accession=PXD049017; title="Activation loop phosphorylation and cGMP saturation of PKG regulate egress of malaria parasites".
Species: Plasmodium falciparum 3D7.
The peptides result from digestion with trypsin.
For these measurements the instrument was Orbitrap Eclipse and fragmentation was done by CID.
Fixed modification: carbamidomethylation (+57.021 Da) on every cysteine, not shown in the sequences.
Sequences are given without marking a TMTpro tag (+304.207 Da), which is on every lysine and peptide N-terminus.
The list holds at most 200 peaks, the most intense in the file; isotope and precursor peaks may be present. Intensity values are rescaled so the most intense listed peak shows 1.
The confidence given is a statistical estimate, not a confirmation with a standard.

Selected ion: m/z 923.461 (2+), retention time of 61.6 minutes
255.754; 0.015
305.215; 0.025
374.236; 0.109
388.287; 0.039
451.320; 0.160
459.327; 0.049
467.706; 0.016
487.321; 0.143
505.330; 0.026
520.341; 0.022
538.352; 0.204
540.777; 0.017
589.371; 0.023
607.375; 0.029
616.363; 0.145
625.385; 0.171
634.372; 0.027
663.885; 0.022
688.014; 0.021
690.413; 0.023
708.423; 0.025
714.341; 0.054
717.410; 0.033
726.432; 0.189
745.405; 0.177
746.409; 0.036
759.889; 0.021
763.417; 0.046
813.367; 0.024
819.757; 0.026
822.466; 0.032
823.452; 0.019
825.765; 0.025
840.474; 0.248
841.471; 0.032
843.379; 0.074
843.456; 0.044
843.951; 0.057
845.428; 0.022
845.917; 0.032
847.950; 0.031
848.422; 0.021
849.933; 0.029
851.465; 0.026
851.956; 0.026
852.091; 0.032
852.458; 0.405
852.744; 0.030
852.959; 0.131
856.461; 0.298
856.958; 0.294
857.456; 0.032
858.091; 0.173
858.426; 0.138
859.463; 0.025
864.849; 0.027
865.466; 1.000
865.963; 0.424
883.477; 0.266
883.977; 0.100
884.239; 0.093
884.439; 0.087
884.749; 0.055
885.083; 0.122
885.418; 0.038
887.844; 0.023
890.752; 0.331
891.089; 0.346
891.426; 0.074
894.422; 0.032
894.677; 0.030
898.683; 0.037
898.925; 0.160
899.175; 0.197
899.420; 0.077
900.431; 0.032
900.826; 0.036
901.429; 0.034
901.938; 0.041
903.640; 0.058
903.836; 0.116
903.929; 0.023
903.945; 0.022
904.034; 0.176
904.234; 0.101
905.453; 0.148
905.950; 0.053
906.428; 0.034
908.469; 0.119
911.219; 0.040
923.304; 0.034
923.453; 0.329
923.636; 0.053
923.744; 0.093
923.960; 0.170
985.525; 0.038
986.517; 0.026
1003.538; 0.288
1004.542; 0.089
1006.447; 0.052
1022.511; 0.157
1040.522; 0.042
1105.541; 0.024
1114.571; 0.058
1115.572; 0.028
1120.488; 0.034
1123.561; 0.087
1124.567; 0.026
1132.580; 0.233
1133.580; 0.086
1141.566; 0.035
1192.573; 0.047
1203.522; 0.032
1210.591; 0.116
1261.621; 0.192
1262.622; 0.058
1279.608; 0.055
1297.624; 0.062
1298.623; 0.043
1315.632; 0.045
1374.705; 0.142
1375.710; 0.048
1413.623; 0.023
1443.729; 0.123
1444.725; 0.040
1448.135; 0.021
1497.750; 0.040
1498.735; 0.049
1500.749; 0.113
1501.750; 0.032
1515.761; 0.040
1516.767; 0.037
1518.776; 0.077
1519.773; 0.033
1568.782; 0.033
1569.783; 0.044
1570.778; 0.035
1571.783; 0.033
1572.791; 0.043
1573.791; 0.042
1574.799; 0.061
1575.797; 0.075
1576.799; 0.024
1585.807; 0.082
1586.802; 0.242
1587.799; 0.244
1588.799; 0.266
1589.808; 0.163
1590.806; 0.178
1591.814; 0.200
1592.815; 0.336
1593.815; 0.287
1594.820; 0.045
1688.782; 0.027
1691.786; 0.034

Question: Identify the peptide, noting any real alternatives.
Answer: S[Phospho]IEEYNTSSK [99%]

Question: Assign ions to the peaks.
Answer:
305.215	tag ion
451.320	y1
487.321	b2-H3PO4
520.341	y2-H2O
538.352	y2
607.375	y3-H2O
616.363	b3-H3PO4
625.385	y3
708.423	y4-H2O
714.341	b3
726.432	y4
745.405	b4-H3PO4
746.409	b4-H3PO4+i
822.466	y5-H2O
823.452	y5-NH3
840.474	y5
841.471	y5+i
843.379	b4
908.469	b5-H3PO4
985.525	y6-H2O
1003.538	y6
1004.542	y6+i
1006.447	b5
1022.511	b6-H3PO4
1114.571	y7-H2O
1115.572	y7-H2O+i
1120.488	b6
1123.561	b7-H3PO4
1124.567	b7-H3PO4+i
1132.580	y7
1133.580	y7+i
1203.522	b7-H2O
1210.591	b8-H3PO4
1261.621	y8
1262.622	y8+i
1297.624	b9-H3PO4
1298.623	b9-H3PO4+i
1374.705	y9
1375.710	y9+i